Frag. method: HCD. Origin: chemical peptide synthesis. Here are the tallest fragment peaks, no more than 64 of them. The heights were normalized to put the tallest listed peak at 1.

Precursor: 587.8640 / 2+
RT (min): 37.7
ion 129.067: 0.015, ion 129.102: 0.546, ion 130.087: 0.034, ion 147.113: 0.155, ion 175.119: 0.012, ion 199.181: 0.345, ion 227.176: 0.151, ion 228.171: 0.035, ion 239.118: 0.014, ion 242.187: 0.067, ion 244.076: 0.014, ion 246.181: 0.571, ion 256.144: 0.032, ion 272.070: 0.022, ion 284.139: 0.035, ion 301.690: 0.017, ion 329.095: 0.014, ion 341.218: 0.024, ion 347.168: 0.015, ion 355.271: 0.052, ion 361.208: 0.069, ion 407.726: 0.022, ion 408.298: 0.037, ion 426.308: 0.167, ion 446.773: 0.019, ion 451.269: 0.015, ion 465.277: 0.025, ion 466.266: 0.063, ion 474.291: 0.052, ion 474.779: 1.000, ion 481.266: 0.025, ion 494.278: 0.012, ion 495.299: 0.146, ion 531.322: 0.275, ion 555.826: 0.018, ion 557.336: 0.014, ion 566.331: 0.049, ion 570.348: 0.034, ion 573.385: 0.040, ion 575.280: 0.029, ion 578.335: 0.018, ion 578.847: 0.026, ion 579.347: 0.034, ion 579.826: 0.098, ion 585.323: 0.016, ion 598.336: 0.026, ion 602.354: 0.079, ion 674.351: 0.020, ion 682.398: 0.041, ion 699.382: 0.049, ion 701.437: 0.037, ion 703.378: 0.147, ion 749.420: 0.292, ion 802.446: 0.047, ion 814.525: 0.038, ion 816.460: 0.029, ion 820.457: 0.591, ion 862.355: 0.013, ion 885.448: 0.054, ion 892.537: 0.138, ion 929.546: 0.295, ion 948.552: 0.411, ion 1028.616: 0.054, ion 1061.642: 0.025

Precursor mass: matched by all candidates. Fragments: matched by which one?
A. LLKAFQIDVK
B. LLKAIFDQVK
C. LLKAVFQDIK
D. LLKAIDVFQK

Option A, LLKAFQIDVK. For the b and y ions, the match counts are 19 for A, 14 for B, 11 for C and 11 for D.

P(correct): 99%
Peaks accounted for:
| m/z | ion |
|---|---|
| 129.102 | y1-H2O |
| 130.087 | y1-NH3 |
| 147.113 | y1 |
| 199.181 | a2 |
| 227.176 | b2 |
| 228.171 | y2-H2O |
| 242.187 | int. LK |
| 246.181 | y2 |
| 355.271 | b3 |
| 361.208 | y3 |
| 408.298 | b4-H2O |
| 426.308 | b4 |
| 465.277 | b8 2+ |
| 466.266 | y8-NH3 2+ |
| 474.291 | y4 |
| 474.779 | y8 2+ |
| 531.322 | y9 2+ |
| 579.347 | prec-NH3 2+ |
| 585.323 | y5-NH3 |
| 602.354 | y5 |
| 701.437 | b6 |
| 749.420 | y6 |
| 802.446 | y7-H2O |
| 814.525 | b7 |
| 820.457 | y7 |
| 929.546 | b8 |
| 948.552 | y8 |
| 1028.616 | b9 |
| 1061.642 | y9 |